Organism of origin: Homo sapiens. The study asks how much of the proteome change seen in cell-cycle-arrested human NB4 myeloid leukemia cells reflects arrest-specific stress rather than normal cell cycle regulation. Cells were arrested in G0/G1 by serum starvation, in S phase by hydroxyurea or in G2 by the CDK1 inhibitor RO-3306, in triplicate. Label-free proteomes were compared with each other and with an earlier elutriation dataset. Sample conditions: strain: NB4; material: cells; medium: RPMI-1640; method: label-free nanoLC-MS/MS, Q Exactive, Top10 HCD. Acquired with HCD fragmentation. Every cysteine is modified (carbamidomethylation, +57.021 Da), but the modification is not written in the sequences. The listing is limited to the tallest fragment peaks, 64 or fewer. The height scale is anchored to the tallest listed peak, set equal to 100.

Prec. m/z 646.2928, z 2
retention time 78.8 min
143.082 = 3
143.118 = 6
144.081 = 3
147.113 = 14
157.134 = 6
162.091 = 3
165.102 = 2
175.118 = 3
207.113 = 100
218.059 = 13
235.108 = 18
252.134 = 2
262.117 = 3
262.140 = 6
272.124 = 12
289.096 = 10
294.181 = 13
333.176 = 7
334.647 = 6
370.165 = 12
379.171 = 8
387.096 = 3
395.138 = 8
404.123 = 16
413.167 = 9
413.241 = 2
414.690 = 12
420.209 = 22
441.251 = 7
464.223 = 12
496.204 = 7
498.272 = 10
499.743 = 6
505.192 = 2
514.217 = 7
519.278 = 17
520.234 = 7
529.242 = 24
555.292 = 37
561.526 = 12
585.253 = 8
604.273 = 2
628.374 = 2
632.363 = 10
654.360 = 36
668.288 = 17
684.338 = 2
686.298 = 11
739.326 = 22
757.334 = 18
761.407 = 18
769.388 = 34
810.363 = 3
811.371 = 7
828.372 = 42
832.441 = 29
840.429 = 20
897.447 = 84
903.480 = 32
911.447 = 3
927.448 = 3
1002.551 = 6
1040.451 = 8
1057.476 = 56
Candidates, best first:
1. SFCGADVGGFFK	99%
Modifications: only the fixed ones
Chemical formula: C59H82N14O17S
Protein: Neutral alpha-glucosidase AB (GANAB, Q14697)
Protein positions: 642-653
Residues whose order the peaks leave open: S1-F2
Identified fragments: 147.113 (y1), 207.113 (a2), 218.059 (int CG), 235.108 (b2), 262.117 (int GGF), 272.124 (int DVG), 289.096 (int CGA), 294.181 (y2), 395.138 (b3), 404.123 (int CGAD), 441.251 (y3), 498.272 (y4), 520.234 (y10-18^2), 529.242 (y10^2), 555.292 (y5), 654.360 (y6), 769.388 (y7), 840.429 (y8), 897.447 (y9), 1040.451 (y10-17), 1057.476 (y10)